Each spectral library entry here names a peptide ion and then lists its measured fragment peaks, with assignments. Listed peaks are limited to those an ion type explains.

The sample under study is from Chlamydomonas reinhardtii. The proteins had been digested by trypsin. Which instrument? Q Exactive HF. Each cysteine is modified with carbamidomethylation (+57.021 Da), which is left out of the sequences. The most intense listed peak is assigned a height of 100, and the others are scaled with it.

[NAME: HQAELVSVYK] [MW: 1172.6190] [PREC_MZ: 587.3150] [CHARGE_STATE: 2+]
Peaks
(101.0711 : 6) "Imm-Q"
(110.0715 : 56) "Imm-H"
(129.1021 : 60) "y1-H2O"
(130.0861 : 20) "y1-NH3"
(136.0755 : 48) "Imm-Y"
(147.1125 : 42) "y1"
(249.0979 : 22) "b2-NH3"
(266.1241 : 51) "b2"
(310.1754 : 98) "y2"
(314.1714 : 19) "int AEL"
(329.1442 : 16) "int QAE"
(466.2039 : 61) "b4"
(496.2748 : 52) "y4"
(579.2878 : 87) "b5"
(678.3582 : 100) "b6"
(765.3822 : 94) "b7"
(908.5002 : 83) "y8"
Reliability: very high